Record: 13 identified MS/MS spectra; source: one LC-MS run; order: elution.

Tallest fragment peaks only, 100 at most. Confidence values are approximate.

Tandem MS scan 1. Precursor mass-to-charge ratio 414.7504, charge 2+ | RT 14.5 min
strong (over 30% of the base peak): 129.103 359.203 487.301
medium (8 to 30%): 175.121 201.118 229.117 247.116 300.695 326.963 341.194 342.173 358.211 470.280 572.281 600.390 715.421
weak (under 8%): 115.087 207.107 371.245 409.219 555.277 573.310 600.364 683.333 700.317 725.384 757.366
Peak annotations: 175.121: y1; 359.203: y3; 487.301: y4; 600.390: y5; 300.695: y5^2; 715.421: y6; 358.211: y6^2; 229.117: b2; 341.194: y3-H2O; 342.173: y3-NH3; 470.280: y4-NH3
Match: IDIKPSR
Confidence: almost certain, 99%
Mods: none | Molecular formula: C36H65N11O11 | Theoretical neutral mass: 827.4865 Da | Matched intensity: 67%

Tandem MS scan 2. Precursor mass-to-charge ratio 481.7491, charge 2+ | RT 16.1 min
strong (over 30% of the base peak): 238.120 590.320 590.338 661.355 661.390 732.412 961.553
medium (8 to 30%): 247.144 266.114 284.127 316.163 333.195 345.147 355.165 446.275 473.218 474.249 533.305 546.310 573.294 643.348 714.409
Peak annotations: 333.195: y3; 446.275: y4; 533.305: y5; 590.320: y6; 661.355: y7; 732.412: y8; 316.163: y3-NH3; 573.294: y6-NH3; 643.348: y7-H2O; 284.127: b3-H2O; 355.165: b4-H2O
Match: ETAAGSLTGR
Confidence: almost certain, 99%
Mods: none | Molecular formula: C38H67N13O16 | Theoretical neutral mass: 961.4829 Da | Matched intensity: 52%

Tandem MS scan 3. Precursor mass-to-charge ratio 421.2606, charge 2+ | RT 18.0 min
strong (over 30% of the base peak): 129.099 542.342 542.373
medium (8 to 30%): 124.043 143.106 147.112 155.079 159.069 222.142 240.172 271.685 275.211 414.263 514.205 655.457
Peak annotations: 147.112: y1; 275.211: y2; 542.373: y5; 271.685: y5^2; 655.457: y6
Match: GEIPGLKK
Confidence: almost certain, 99%
Mods: none | Molecular formula: C38H68N10O11 | Theoretical neutral mass: 840.5069 Da | Matched intensity: 43%

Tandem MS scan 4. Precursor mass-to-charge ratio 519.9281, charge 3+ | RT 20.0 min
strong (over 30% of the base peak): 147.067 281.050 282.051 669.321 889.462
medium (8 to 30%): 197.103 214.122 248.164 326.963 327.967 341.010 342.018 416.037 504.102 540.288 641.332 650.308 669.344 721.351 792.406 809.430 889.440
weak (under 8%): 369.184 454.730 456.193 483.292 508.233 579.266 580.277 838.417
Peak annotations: 248.164: y2; 508.233: y4; 579.266: y5; 650.308: y6; 721.351: y7; 792.406: y8; 889.440: y9; 540.288: b6; 669.321: b7; 454.730: b10^2; 580.277: y12-NH3^2; 197.103: b2-NH3; 641.332: a7
Match: GRAPTGEPAAAAEMTK
Confidence: highly likely, 90%
Mods: none | Molecular formula: C64H108N20O23S | Theoretical neutral mass: 1556.7617 Da | Matched intensity: 28%

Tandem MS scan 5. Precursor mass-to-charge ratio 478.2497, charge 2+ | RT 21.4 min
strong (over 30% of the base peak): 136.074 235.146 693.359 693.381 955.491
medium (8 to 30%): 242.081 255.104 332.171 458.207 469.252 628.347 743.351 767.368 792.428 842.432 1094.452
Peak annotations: 693.359: y7; 792.428: y8; 235.146: a2; 469.252: precursor-H2O^2; 955.491: precursor; 136.074: imm Y
Match: YVSAMSVAK
Confidence: highly likely, 90%
Mods: none | Molecular formula: C42H70N10O13S | Theoretical neutral mass: 954.4845 Da | Matched intensity: 58%

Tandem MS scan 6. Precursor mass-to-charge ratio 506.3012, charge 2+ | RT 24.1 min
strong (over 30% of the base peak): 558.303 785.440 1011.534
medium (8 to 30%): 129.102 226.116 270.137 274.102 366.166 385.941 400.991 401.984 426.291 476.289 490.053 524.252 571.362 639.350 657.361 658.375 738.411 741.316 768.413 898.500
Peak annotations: 558.303: y5; 657.361: y6; 785.440: y7; 898.500: y8; 639.350: y6-H2O; 768.413: y7-NH3
Match: ILQVPNATR
Confidence: almost certain, 99%
Mods: none | Molecular formula: C44H78N14O13 | Theoretical neutral mass: 1010.5873 Da | Matched intensity: 43%

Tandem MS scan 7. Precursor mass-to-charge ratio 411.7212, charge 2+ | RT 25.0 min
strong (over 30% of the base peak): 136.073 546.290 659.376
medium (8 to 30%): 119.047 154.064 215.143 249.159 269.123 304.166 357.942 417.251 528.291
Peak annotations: 546.290: y5; 659.376: y6; 249.159: a2; 136.073: imm Y
Match: YIQAEAK
Confidence: highly likely, 90%
Mods: none | Molecular formula: C37H59N9O12 | Theoretical neutral mass: 821.4283 Da | Matched intensity: 64%

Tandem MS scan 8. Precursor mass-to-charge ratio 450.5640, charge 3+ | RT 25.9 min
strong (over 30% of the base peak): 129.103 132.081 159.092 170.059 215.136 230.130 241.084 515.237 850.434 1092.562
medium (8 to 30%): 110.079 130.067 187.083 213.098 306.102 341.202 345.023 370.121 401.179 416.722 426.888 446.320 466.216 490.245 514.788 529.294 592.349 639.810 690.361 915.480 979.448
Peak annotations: 592.349: y5; 850.434: y7; 490.245: y8^2; 1092.562: y9; 426.888: y10^3; 129.103: y1-H2O; 416.722: y7-H2O^2; 915.480: y8-CH4SO; 230.130: a2; 159.092: imm W
Match: AWLEEEM(+15.99)GIKK
Confidence: highly likely, 90%
Mods: oxidation on M7 | Molecular formula: C60H96N14O19S | Theoretical neutral mass: 1348.6697 Da | Matched intensity: 40%

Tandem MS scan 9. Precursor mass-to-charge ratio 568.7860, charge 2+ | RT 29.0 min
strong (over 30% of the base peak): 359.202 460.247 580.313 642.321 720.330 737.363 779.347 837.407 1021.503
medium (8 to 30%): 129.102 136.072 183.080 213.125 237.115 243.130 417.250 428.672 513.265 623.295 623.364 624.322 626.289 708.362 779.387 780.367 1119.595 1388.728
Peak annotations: 417.250: y3; 580.313: y4; 708.362: y5; 837.407: y6; 720.330: b6; 183.080: b2-H2O
Match: EAVEQYLER
Confidence: highly likely, 90%
Mods: none | Molecular formula: C49H77N13O18 | Theoretical neutral mass: 1135.5510 Da | Matched intensity: 23%

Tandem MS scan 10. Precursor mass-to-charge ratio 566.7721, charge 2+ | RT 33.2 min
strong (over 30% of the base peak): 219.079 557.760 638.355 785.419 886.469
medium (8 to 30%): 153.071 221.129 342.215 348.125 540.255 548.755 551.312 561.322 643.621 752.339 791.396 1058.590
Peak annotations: 551.312: y5; 638.355: y6; 785.419: y7; 886.469: y8; 348.125: b3; 219.079: a2; 557.760: precursor-H2O^2
Match: DMTFSYAAVK
Confidence: highly likely, 90%
Mods: none | Molecular formula: C51H77N11O16S | Theoretical neutral mass: 1131.5270 Da | Matched intensity: 70%

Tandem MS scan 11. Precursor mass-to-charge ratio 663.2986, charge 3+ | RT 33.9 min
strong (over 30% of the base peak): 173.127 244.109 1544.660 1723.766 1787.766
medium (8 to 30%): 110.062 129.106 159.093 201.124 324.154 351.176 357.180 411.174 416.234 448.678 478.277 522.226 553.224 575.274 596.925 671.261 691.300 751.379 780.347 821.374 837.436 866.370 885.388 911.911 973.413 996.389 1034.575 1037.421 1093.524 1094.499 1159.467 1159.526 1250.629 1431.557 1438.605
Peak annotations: 351.176: y3; 553.224: y5; 411.174: y7^2; 1037.421: y9; 1431.557: y12; 1544.660: y13; 1787.766: y15; 201.124: b2; 973.413: y9-CH4SO; 1723.766: y15-CH4SO; 885.388: y15-H2O^2; 575.274: b10-H2O^2; 173.127: a2; 244.109: int(GW); 159.093: imm W
Match: TVGWIAHWSEMHSDGM(+15.99)K
Confidence: highly likely, 90%
Mods: oxidation on M16 | Molecular formula: C87H126N24O26S2 | Theoretical neutral mass: 1986.8717 Da | Matched intensity: 57%

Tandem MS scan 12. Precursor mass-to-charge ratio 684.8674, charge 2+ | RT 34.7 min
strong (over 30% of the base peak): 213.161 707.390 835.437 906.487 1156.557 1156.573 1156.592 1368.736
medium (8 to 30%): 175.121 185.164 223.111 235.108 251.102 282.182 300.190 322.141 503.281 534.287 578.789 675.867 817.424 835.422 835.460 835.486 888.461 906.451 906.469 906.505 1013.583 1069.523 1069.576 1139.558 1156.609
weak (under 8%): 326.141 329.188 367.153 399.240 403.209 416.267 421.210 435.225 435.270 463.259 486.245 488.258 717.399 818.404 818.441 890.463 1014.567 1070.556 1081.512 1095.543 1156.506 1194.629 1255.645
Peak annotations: 175.121: y1; 416.267: y3; 707.390: y6; 835.437: y7; 906.487: y8; 1069.523: y9; 1156.573: y10; 578.789: y10^2; 1255.645: y11; 213.161: b2; 300.190: b3; 463.259: b4; 534.287: b5; 1081.512: b10; 1194.629: b11; 399.240: y3-NH3; 817.424: y7-H2O; 818.404: y7-NH3; 888.461: y8-H2O; 1139.558: y10-NH3; 282.182: b3-H2O; 185.164: a2; 675.867: precursor-H2O^2; 1368.736: precursor; 235.108: int(YA); 251.102: int(SY); 322.141: int(SYA); 421.210: int(VSYA)
Match: IVSYAQGFSQLR
Confidence: almost certain, 99%
Mods: none | Molecular formula: C62H97N17O18 | Theoretical neutral mass: 1367.7197 Da | Matched intensity: 61%

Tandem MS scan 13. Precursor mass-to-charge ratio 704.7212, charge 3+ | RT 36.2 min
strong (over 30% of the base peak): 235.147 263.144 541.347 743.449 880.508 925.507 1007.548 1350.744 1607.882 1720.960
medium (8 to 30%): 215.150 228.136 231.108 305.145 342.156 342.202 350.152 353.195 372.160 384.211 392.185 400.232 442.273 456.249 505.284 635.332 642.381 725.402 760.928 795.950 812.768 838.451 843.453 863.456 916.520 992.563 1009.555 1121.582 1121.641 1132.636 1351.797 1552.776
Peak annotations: 541.347: y5; 642.381: y6; 743.449: y7; 880.508: y8; 1121.641: y10; 1350.744: y12; 725.402: y13^2; 760.928: y14^2; 1607.882: y15; 1720.960: y16; 925.507: y17^2; 263.144: b2; 392.185: b3; 863.456: b8; 916.520: y17-H2O^2; 235.147: a2
Match: VYELSAVTQIQHTTPAVVR
Confidence: almost certain, 99%
Mods: none | Molecular formula: C94H154N26O29 | Theoretical neutral mass: 2111.1375 Da | Matched intensity: 64%

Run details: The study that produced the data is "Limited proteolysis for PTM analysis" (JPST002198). Cleaved with trypsin. Acquisition was done on TripleTOF 5600.